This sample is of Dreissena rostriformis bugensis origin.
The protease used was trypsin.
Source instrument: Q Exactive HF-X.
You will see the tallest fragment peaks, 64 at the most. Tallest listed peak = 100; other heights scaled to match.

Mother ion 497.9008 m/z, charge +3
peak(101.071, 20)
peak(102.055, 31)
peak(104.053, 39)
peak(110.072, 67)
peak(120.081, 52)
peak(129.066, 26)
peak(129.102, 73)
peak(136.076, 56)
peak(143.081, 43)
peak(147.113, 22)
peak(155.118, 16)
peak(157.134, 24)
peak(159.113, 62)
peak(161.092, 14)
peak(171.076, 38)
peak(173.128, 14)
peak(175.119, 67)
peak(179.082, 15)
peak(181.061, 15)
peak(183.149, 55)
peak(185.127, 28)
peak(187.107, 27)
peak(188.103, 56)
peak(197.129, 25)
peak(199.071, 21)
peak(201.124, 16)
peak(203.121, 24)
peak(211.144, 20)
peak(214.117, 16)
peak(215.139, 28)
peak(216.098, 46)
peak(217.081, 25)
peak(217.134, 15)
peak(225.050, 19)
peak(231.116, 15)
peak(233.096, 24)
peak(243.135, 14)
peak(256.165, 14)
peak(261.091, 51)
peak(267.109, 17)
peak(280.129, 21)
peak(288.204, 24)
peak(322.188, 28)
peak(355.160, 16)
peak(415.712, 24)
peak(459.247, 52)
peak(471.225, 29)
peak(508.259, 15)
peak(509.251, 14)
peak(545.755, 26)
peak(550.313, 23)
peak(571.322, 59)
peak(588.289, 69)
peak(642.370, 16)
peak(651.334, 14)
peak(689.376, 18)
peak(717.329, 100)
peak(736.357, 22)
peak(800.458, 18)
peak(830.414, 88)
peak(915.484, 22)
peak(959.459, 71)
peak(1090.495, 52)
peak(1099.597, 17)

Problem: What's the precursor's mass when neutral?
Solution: It comes to 1490.681 Da, via (m/z − 1.00728) × 3.

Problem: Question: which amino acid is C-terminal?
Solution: Arginine (R)

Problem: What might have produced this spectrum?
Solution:
1. NTSVMEIEEHFR (confidence 99%)

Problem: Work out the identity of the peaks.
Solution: y1 175.119, y2 322.188, y3 459.247, y4 588.289, y5 717.329, y6 830.414, y6^2 415.712, y7 959.459, y8 1090.495, y8^2 545.755, b2 216.098, y7-H2O^2 471.225, b2-NH3 199.071, a2 188.103, internal SV-CO 159.113, internal SV 187.107, internal VM-CO 203.121, internal EI-CO 215.139, internal VM 231.116, internal ME-CO 233.096, internal EI 243.135, internal ME 261.091, internal EH 267.109, imm(E) 102.055, imm(M) 104.053, imm(H) 110.072, imm(F) 120.081

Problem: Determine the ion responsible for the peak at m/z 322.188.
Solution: At m/z 322.188 the ion is y2, which denotes the last 2 residues (FR), charge 1+.

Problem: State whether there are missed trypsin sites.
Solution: Missed cleavages: none.

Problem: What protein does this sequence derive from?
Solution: V-type proton ATPase subunit F (DPMN_074274, A0A9D4BLF2, Dreissena polymorpha), residues 45 to 56.